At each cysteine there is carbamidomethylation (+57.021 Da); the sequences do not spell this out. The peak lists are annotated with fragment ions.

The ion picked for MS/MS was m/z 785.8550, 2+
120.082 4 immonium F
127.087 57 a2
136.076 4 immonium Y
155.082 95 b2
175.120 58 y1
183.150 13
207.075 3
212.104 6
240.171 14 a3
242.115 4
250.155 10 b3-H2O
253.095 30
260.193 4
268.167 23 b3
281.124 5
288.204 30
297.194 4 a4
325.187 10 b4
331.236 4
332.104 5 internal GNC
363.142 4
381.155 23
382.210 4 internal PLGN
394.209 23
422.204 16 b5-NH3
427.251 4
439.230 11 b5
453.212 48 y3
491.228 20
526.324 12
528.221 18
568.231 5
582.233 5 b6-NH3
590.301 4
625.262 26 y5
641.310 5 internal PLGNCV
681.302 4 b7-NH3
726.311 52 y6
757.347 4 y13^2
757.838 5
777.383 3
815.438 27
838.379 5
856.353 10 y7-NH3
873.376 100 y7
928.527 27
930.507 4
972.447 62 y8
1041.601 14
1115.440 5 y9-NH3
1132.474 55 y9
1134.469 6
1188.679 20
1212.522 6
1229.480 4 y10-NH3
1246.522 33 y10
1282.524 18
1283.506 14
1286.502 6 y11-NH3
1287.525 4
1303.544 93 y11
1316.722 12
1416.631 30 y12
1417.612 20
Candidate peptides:
* GPLGNCVFTGDYDR (0.99)
PTMs: only the fixed ones
Formula: C67H99N19O23S
Theoretical neutral mass: 1569.6882 Da
Precursor mass error: +4.6 ppm
Residues whose order the peaks leave open: G10-D11, Y12-D13

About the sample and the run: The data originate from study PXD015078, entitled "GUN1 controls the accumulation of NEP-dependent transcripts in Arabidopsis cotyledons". Taxonomy: Arabidopsis thaliana. The sample: strain: Col-0; genotype: wild type; material: seedlings (cotyledons); treatment: lincomycin; time: 6 days after sowing; extract: soluble protein fraction. The digest was prepared with trypsin. The mass spectrometer was Q Exactive.